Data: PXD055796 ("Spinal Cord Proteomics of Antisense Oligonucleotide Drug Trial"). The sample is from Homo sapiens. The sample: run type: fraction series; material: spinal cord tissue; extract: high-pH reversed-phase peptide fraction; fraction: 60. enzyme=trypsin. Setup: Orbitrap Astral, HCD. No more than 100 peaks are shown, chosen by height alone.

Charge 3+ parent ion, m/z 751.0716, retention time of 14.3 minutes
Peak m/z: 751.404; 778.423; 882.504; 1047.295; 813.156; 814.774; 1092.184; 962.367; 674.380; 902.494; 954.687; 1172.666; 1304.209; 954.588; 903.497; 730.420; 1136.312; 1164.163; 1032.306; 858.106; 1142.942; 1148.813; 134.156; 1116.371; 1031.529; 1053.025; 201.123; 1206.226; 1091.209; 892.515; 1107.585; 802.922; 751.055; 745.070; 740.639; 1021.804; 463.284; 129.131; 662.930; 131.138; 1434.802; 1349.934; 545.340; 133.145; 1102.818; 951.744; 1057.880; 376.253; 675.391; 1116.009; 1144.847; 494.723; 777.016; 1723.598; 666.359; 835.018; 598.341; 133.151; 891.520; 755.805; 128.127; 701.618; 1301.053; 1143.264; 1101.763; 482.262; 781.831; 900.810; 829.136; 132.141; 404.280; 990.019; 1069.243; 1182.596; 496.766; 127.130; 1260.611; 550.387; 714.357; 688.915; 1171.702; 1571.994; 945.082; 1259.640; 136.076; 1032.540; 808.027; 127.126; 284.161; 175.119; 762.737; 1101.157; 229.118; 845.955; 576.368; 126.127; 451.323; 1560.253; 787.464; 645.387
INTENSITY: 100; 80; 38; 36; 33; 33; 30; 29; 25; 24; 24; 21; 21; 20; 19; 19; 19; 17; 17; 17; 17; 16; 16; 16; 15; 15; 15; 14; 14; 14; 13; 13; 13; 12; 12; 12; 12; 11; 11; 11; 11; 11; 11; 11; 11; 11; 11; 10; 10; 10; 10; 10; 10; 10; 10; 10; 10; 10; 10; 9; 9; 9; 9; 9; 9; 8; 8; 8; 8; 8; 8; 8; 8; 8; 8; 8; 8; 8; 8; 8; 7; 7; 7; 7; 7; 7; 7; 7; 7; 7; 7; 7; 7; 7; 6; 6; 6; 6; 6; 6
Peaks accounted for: 175.119 [y1] | 545.340 [y5] | 674.380 [y6] | 787.464 [y7] | 902.494 [y8] | 1031.529 [y9] | 1259.640 [y11] | 376.253 [b1] | 463.284 [b2] | 576.368 [b3] | 778.423 [b5] | 891.520 [b6] | 1107.585 [b8] | 645.387 [b4-H2O] | 745.070 [precursor-H2O+++] | 126.127 [reporter] | 127.126 [reporter] | 127.130 [reporter] | 128.127 [reporter] | 129.131 [reporter] | 131.138 [reporter] | 132.141 [reporter] | 133.145 [reporter] | 133.151 [reporter] | 134.156 [reporter] | 903.497 [y8 iso1] | 1032.540 [y9 iso1]
Proposed peptide: (tmtpro)-ASLSDLTDLEDIEGLTVR - 99%
Calculated monoisotopic mass: 2250.1916 Da; Bonds covered: 13 of 17; Order taken from the database: S4-D5, G14-V17